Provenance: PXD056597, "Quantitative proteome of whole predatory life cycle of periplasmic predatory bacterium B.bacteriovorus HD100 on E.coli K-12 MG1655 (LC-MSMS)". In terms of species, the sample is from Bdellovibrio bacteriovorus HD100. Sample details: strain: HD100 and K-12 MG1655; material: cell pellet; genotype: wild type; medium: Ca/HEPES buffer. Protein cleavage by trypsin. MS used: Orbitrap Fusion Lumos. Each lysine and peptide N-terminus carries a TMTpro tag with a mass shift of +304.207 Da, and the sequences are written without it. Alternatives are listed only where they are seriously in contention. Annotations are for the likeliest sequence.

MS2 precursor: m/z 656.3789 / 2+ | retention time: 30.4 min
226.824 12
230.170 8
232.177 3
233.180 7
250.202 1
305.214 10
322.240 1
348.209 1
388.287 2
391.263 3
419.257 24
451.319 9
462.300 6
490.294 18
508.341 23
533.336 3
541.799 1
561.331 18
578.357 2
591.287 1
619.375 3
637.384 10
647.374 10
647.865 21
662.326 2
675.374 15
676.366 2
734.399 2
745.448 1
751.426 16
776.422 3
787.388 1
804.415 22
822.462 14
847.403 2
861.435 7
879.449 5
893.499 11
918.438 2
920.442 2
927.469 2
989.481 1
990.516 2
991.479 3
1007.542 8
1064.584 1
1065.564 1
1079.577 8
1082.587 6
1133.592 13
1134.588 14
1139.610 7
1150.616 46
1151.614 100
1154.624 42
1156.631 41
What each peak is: [(451.319, "y1"), (508.341, "y2"), (637.384, "y3"), (751.426, "y4"), (822.462, "y5"), (893.499, "y6"), (419.257, "b1"), (490.294, "b2"), (561.331, "b3"), (675.374, "b4"), (804.415, "b5"), (861.435, "b6"), (619.375, "y3-H2O"), (734.399, "y4-NH3"), (787.388, "b5-NH3"), (391.263, "a1"), (462.300, "a2"), (533.336, "a3"), (776.422, "a5"), (647.374, "parent-H2O++"), (647.865, "parent-NH3++"), (305.214, "tag ion")]
Peptide: NAANEGK [0.99]
Mods: only the fixed ones | Calculated mass: 1310.7440 Da | Precursor mass error: -0.5 ppm | Backbone bonds with an ion: 6 of 6 | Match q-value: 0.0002 | Source protein: PLD phosphodiesterase domain-containing protein (Bd3603, Q6MHE6) | Protein positions: 98-104 | Species: Bdellovibrio bacteriovorus | Measured neutral mass: 1310.743 Da | Residues the ladder does not order: none